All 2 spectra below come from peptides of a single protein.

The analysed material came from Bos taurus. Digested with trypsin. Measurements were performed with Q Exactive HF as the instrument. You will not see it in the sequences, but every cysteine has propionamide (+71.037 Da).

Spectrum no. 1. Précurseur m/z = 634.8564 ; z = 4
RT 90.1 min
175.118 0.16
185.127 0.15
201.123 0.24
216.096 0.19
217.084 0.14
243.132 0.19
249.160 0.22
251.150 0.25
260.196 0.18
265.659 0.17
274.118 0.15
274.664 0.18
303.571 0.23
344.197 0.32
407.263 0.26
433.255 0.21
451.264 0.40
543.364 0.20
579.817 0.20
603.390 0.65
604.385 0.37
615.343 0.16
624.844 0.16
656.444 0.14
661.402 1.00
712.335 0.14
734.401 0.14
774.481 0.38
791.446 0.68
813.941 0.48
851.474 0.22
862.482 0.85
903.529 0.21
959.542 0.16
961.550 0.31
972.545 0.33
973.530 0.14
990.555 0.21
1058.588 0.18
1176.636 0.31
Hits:
1. HIVTPLLESWALSQVAGMPVFLK (confident, 99%)
Peak annotations:
| m/z | ion |
|---|---|
| 185.127 | int(AL) |
| 201.123 | int(VT) |
| 216.096 | int(SQ) |
| 243.132 | int(LE) |
| 251.150 | b(2) |
| 260.196 | y(2) |
| 265.659 | b(5)-H2O^2+ |
| 274.118 | int(SW) |
| 274.664 | b(5)^2+ |
| 344.197 | int(PVF) |
| 407.263 | y(3) |
| 433.255 | b(4)-H2O |
| 451.264 | b(4) |
| 579.817 | b(10)-H2O^2+ |
| 603.390 | y(5) |
| 661.402 | b(6) |
| 774.481 | b(7) |
| 791.446 | y(7) |
| 862.482 | y(8) |
| 903.529 | b(8) |
| 961.550 | y(9) |
| 972.545 | b(9)-H2O |
| 990.555 | b(9) |
| 1176.636 | b(10) |

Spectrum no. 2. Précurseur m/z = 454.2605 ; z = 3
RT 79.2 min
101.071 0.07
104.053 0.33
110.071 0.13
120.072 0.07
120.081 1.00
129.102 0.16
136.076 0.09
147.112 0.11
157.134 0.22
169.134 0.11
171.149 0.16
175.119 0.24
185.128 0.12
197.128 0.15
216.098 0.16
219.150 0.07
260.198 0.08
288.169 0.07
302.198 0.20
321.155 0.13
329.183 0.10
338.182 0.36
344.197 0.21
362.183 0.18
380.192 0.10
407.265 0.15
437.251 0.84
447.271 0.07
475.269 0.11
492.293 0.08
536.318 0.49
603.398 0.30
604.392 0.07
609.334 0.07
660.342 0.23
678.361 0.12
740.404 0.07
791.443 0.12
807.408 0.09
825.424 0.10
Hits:
1. ALSQVAGMPVFLK (confident, 99%)
Peak annotations:
| m/z | ion |
|---|---|
| 101.071 | imm Q |
| 104.053 | imm M |
| 120.081 | imm F |
| 129.102 | y(1)-H2O |
| 147.112 | y(1) |
| 157.134 | a(2) |
| 185.128 | b(2) |
| 260.198 | y(2) |
| 302.198 | y(5)^2+ |
| 329.183 | int(LSQ) |
| 344.197 | int(PVF) |
| 407.265 | y(3) |
| 603.398 | y(5) |
| 609.334 | b(7)-H2O |
| 791.443 | y(7) |

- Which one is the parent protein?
  L-serine deaminase (SDSL, A5PKH5).

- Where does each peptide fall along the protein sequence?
  HIVTPLLESWALSQVAGMPVFLK (15-37), ALSQVAGMPVFLK (25-37).

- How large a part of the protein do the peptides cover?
  They cover 23 of 329 residues (7%).